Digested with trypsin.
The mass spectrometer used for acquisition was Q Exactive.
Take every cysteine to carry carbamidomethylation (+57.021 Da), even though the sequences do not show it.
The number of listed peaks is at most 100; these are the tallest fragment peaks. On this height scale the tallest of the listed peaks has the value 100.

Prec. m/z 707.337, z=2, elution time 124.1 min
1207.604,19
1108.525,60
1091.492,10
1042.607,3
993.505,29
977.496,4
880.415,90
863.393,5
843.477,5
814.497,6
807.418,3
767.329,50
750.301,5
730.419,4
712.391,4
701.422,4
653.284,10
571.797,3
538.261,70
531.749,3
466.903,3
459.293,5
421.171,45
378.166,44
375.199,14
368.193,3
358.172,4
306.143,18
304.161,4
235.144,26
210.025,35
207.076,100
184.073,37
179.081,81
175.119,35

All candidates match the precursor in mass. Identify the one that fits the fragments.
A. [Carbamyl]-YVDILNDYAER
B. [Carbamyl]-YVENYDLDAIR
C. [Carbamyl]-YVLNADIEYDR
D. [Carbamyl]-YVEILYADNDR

Result: A, [Carbamyl]-YVDILNDYAER.

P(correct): 85%
Peak assignments:
  175.119 y1
  179.081 a1
  207.076 b1
  304.161 y2
  306.143 b2
  358.172 y3-NH3
  375.199 y3
  421.171 b3
  538.261 y4
  653.284 y5
  750.301 y6-NH3
  767.329 y6
  863.393 y7-NH3
  880.415 y7
  993.505 y8
  1091.492 y9-NH3
  1108.525 y9
  1207.604 y10